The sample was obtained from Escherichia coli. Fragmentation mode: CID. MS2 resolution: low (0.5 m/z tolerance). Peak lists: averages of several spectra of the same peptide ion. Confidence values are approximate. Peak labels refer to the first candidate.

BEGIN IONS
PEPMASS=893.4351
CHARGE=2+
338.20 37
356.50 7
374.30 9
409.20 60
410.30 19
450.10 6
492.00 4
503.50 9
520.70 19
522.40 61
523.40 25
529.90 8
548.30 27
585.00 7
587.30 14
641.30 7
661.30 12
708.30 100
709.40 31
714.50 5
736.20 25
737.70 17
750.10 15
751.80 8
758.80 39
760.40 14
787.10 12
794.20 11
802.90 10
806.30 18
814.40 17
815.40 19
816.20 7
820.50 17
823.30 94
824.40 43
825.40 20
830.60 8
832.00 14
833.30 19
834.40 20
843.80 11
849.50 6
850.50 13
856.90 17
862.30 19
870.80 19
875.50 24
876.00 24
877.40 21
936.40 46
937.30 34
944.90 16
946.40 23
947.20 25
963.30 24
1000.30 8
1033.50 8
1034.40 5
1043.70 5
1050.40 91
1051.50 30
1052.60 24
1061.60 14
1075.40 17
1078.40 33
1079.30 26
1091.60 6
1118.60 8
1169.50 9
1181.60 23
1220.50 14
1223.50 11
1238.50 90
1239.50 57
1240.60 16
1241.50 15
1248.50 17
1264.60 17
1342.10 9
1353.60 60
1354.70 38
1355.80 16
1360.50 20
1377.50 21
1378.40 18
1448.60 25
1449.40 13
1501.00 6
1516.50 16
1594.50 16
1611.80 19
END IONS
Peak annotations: y2+ (338.20), y3+ (409.20), y4+ (522.40), y5+ (708.30), y6+ (823.30), y7+ (936.40), y8+ (1050.40), y9+ (1181.60), y10+ (1238.50), y11+ (1353.60), y12+ (1516.50), y12++ (758.80), y13++ (815.40), y14++ (843.80), b5+ (548.30), b7+ (736.20), b9+ (963.30), b10+ (1078.40), b11+ (1264.60), b12+ (1377.50), b13+ (1448.60), b14+ (1611.80), y8-NH3+ (1033.50), y10-H2O+ (1220.50), b6-H2O+ (587.30), b8-NH3+ (833.30), b9-NH3+ (946.40), b12-NH3+ (1360.50), y6-NH3+ or y13-H2O++ (806.30), y3+ 13C (410.30), y4+ 13C (523.40), y5+ 13C (709.40), y6+ 13C (824.40), y7+ 13C (937.30), y8-NH3+ 13C (1034.40), y8+ 13C (1051.50), b10+ 13C (1079.30), y10+ 13C (1239.50), y11+ 13C (1354.70), b12+ 13C (1378.40), b13+ 13C (1449.40)
Putative IDs: {"VGLYDGMNLDWLAYR": "very strong"}
Modified residues: none; Explained intensity: 68%; Bonds covered: 14 of 14; Source protein: Tryptophanase (tnaA, P0A853); Residues: 320-334